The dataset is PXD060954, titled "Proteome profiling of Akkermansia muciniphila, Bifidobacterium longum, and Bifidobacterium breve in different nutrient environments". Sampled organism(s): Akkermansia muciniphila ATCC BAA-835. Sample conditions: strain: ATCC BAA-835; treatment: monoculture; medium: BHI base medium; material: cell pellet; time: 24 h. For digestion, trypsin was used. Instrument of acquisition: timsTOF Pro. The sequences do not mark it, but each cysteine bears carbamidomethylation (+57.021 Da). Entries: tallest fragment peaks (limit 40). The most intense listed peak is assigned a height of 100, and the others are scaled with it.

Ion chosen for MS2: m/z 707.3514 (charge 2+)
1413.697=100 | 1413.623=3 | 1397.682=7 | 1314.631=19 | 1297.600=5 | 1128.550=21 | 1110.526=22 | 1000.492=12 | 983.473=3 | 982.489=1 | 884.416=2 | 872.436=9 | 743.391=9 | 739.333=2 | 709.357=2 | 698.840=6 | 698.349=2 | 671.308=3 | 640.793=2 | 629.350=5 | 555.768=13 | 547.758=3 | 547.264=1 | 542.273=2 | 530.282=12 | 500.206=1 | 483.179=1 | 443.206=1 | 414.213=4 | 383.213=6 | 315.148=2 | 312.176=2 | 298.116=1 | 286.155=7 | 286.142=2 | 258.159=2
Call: VWQQENVFAHR
Assignment confidence: 0.99
Other candidates: n/a
PTMs: none; Molecular formula: C64H92N20O17; Calculated mass: 1412.6949 Da; Error: -4.7 ppm; Bonds covered: 9 of 10; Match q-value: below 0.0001; Order not shown by the fragments: H10-R11
Fragment annotation:
312.176  y2+
383.213  y3+
530.282  y4+
629.350  y5+
743.391  y6+
872.436  y7+
1000.492  y8+
1128.550  y9+
1314.631  y10+
286.155  b2+
414.213  b3+
542.273  b4+
671.308  b5+
884.416  b7+
982.489  y8-H2O+
983.473  y8-NH3+
555.768  y9-H2O++
1297.600  y10-NH3+
258.159  a2+
698.349  prec-H2O++
698.840  prec-NH3++
1413.697  prec+
500.206  int(QQEN)